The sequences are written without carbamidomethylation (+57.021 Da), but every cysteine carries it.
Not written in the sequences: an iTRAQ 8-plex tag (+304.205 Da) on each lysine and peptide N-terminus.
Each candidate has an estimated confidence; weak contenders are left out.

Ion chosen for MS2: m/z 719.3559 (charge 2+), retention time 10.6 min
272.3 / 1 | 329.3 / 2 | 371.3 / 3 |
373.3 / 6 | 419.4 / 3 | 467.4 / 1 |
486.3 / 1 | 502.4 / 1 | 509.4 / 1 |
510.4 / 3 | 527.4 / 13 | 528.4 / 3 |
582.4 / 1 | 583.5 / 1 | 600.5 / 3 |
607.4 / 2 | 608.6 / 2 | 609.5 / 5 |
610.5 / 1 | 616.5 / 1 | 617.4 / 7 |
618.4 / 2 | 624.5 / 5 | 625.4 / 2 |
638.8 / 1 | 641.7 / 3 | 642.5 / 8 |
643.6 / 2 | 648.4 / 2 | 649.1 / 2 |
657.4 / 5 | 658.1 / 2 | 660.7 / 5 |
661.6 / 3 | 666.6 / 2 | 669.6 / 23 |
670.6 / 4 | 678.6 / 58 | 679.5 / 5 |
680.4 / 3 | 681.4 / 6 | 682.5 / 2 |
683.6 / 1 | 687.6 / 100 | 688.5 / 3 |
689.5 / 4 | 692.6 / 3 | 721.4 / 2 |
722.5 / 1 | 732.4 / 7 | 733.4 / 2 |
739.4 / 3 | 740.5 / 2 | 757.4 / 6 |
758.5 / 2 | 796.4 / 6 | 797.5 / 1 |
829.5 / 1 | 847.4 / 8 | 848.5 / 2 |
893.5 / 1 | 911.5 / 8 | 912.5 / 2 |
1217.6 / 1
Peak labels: 527.4: y4; 642.5: y5; 911.5: b5; 796.4: b4; 757.4: y6; 681.4: b3; 624.5: y5-18; 371.3: y3; 739.4: y6-18; 528.4: y4 M+1; 419.4: b1; 643.6: y5 M+1; 912.5: b5 M+1; 682.5: b3 M+1; 758.5: y6 M+1; 272.3: y2; 797.5: b4 M+1
Plausible peptides:
1. NM[+15.9949]DDDRVPR (prob. 0.90)
Molecular formula: C50[13C]7H96N19[15N]O21S
Theoretical neutral mass: 1436.6985 Da
Mass error: -0.9 ppm
Explained intensity: 20%
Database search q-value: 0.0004
Measured neutral mass: 1436.697 Da
Order not shown by the fragments: M2-D3, P8-R9

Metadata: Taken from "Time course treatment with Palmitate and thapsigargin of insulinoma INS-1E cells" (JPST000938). Organism: Rattus rattus. Sample details: material: INS-1E insulinoma cells; strain: INS-1E. Digested with trypsin. Measured on LTQ Orbitrap Velos (CID). Fragments were measured at unit resolution, so match them within 0.5 m/z.